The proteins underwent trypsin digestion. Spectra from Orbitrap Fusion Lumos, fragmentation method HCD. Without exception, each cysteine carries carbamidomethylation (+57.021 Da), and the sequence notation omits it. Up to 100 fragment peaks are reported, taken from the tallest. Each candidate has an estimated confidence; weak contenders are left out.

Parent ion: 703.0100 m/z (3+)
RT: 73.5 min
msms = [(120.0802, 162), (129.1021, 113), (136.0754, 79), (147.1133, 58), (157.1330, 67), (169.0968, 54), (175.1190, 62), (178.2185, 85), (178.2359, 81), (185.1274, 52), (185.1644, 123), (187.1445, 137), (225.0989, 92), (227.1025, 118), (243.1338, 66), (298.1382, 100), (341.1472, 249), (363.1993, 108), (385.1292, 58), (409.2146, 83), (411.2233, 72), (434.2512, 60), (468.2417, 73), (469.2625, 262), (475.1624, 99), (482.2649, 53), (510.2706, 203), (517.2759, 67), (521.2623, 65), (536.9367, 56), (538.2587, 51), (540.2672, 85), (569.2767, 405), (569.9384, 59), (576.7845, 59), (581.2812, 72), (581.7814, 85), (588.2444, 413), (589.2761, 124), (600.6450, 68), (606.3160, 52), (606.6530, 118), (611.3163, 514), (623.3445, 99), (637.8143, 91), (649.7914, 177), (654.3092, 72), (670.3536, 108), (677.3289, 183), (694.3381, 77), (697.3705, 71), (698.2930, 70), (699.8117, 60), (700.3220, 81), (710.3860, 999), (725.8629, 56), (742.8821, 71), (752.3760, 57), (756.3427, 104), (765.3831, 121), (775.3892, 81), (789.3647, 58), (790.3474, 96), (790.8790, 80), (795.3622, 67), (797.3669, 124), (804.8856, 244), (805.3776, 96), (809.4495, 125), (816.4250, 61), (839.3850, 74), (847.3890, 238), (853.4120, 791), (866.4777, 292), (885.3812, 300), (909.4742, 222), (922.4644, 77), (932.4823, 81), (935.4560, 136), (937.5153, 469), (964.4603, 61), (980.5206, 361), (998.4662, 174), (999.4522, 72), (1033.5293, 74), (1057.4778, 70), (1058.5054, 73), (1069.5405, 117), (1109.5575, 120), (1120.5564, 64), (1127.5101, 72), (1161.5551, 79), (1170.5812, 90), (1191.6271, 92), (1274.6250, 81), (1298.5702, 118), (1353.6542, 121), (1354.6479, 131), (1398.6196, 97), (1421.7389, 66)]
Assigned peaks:
* 175.1190 = y1
* 363.1993 = y3
* 510.2706 = y4
* 611.3163 = y5
* 710.3860 = y6
* 809.4495 = y7
* 866.4777 = y8
* 980.5206 = y9
* 1109.5575 = y10
* 185.1274 = b2
* 588.2444 = b6
* 756.3427 = b8
* 885.3812 = b9
* 998.4662 = b10
* 1127.5101 = b11
* 1298.5702 = b13
* 157.1330 = a2
* 298.1382 = int(PAE)
* 411.2233 = int(PAEL)
* 540.2672 = int(PAELE)
* 654.3092 = int(PAELEN)
* 120.0802 = imm(F)
Interpretation: IADCGAPAELENGVVTFSTR
Probability: 0.99
Molecular formula: C89H143N25O32S | Precursor error: +1.4 ppm | Explained intensity: 34% | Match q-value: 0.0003 | Measured neutral mass: 2106.008 Da | Order not shown by the fragments: I1-A2, D3-A6, P7-A8, S18-T19
Another precursor seems to contribute: SHCIAEVEKDAIPENLPPLTADFAEDKDVCK, charge 5, m/z 703.14; its peaks: y1 147.1133, b2 225.0989, b3 385.1292, b6 698.2930, b7 797.3669, b12 1353.6542, y12 1398.6196